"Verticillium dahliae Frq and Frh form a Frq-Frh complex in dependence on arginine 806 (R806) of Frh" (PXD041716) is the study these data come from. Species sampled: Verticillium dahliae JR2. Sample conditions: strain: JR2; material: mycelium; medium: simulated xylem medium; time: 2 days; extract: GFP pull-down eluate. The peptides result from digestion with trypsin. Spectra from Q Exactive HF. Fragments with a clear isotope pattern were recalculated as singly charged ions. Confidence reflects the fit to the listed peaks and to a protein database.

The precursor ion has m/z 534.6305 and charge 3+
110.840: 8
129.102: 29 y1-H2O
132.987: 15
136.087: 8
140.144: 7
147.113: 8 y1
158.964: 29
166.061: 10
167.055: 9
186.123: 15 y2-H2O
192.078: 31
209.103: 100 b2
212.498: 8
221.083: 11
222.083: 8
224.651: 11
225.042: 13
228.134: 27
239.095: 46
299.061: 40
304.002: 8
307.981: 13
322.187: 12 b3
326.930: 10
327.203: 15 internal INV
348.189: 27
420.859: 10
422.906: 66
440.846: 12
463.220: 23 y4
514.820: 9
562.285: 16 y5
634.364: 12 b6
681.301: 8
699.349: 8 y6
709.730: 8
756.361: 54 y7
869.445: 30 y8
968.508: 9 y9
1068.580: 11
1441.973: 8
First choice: AHINVVVIGHVD[Carbamidomethyl]SGK
Certainty: very weak
Other candidates: AHINVVVIGHVDSGK[Carbamidomethyl], very weak
Positional isomers that this scan does not fully resolve.
Precursor neutral mass: 1600.870 Da